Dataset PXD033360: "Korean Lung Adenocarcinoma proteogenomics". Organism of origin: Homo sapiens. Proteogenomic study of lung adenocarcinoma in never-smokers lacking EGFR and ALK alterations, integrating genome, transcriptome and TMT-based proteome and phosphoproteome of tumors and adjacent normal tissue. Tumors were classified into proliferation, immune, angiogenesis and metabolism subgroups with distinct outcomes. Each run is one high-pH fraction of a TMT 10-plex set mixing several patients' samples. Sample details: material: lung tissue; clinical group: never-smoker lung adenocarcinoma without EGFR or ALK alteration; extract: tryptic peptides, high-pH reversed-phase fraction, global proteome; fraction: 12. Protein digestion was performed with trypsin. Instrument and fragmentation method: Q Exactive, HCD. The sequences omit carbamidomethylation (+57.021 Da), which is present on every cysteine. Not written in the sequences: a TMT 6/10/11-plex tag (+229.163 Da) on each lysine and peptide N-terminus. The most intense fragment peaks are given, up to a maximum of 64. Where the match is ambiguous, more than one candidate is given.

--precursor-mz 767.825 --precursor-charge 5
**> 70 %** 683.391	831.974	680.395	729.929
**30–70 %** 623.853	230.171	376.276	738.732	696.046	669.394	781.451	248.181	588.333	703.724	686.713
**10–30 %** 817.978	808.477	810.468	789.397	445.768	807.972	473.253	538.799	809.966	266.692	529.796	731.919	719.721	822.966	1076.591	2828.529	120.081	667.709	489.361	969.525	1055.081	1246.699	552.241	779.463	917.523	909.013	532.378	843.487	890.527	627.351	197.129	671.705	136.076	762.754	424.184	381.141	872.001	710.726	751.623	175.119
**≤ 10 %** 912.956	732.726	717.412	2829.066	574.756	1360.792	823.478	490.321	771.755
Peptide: Q(-nh3)GLYDRLPPLPVTPGM(ox)EGAGVVIAVGEGVSDRK
Conf.: weak
Could also be: Q(-nh3)GLYDRLPPLPVTP(ox)GMEGAGVVIAVGEGVSDRK - very weak
Observed mass: 3834.089 Da
Peak identities (first sequence): 136.076 (Imm-Y), 197.129 (int(PV)), 230.171 (tag ion), 266.692 (y2^2), 376.276 (y1), 445.768 (y6^2), 473.253 (b6^2), 529.796 (b7^2), 532.378 (y2), 538.799 (y8^2), 588.333 (y9^2), 623.853 (y10^2), 680.395 (y11^2), 683.391 (b10^2), 717.412 (y4-NH3), 729.929 (y12^2), 731.919 (b11^2), 779.463 (y13^2), 781.451 (b12^2), 789.397 (b5), 807.972 (y14^2), 808.477 (y14^2 M+1), 822.966 (b13-H2O^2), 831.974 (b13^2), 843.487 (y15^2), 872.001 (y16^2), 890.527 (y6), 909.013 (b15^2), 1076.591 (y8), 1246.699 (y10)